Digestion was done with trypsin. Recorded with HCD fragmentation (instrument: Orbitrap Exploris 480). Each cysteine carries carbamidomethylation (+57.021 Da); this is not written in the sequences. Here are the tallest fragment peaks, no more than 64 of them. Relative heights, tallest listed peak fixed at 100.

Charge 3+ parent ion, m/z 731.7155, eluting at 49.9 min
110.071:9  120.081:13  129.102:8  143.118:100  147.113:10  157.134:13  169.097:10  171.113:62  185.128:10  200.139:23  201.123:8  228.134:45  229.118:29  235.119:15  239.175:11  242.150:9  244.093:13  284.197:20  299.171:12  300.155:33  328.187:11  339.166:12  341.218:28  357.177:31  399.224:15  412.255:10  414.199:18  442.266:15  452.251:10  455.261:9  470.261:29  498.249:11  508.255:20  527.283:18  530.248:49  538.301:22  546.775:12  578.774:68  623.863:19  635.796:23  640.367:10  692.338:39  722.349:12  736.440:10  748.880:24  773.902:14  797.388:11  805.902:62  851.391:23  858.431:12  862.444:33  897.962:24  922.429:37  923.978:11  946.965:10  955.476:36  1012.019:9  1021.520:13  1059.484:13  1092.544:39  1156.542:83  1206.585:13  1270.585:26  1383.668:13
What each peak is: {"508.26": "y4", "722.35": "y6", "851.39": "y7", "922.43": "y8", "1059.48": "y9", "530.25": "y9++", "1156.54": "y10", "578.77": "y10++", "1270.59": "y11", "635.80": "y11++", "1383.67": "y12", "692.34": "y12++", "748.88": "y13++", "805.90": "y14++", "862.44": "y15++", "897.96": "y16++", "955.48": "y17++", "1012.02": "y18++", "171.11": "b2", "284.20": "b3", "399.22": "b4", "470.26": "b5", "858.43": "y8-CH4SO", "498.25": "y9-CH4SO++", "1092.54": "y10-CH4SO", "546.78": "y10-CH4SO++", "1206.59": "y11-CH4SO", "773.90": "y14-CH4SO++", "797.39": "y14-NH3++", "946.97": "y17-NH3++", "452.25": "b5-H2O", "143.12": "a2", "442.27": "a5", "157.13": "int AI-CO", "185.13": "int AI", "200.14": "int IN-CO", "201.12": "int LD-CO", "228.13": "int IN", "229.12": "int LD", "235.12": "int PH", "299.17": "int AIN", "300.16": "int LDA", "341.22": "int INI", "412.26": "int AINI", "414.20": "int DAIN", "455.26": "int NILN", "110.07": "immonium H"}
Matches:
  GLLDAINILNPHAEVDVM(+15.99)SR (confidence 0.99)
Modifications: oxidation on M18
Formula: C94H157N27O31S
Matched intensity: 84%
Cleavages seen: 14 of 19
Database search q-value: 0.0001
Neutral mass: 2192.125 Da
Residues the ladder does not order: G1-L2, V15-D16, V17-R20